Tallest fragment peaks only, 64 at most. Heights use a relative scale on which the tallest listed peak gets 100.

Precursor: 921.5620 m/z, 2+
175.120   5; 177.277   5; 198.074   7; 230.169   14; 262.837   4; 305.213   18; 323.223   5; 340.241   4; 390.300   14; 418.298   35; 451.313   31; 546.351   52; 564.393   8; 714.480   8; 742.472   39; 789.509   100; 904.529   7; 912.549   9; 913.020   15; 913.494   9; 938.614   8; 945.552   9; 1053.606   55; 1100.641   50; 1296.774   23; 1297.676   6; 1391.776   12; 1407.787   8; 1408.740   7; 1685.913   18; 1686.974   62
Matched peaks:
305.213: tag ion
390.300: a1
418.298: b1
451.313: y1
546.351: b2
564.393: y2
714.480: a4
742.472: b4
789.509: y4
904.529: y5
912.549: precursor-H2O++
938.614: b6
1053.606: b7
1100.641: y7
1296.774: y9
1407.787: y10-NH3
Interpretation: (tmtpro)-IQPVPVDPQIK(tmtpro)
Probability correct: 0.99
Mods: a TMTpro tag on the N-terminus and a TMTpro tag on K11
Elemental formula: C73[13C]14H146N16[15N]4O22
Monoisotopic mass: 1841.1272 Da
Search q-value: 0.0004
Protein: RPA-related protein RADX (RADX, Q6NSI4)
Position in protein: 311-321
Taxon: Homo sapiens

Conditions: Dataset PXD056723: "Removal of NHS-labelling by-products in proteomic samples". The study covers Homo sapiens and Bos taurus. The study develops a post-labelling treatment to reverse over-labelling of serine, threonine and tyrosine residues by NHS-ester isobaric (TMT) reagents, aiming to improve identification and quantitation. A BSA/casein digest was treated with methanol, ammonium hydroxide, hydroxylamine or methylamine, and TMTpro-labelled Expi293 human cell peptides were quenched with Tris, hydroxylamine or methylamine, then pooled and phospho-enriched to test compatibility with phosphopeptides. Experimental condition: strain: Expi293; material: cell line tryptic peptides; treatment: Tris quench. The sample was digested using trypsin. How were the spectra acquired? On Orbitrap Ascend, using HCD.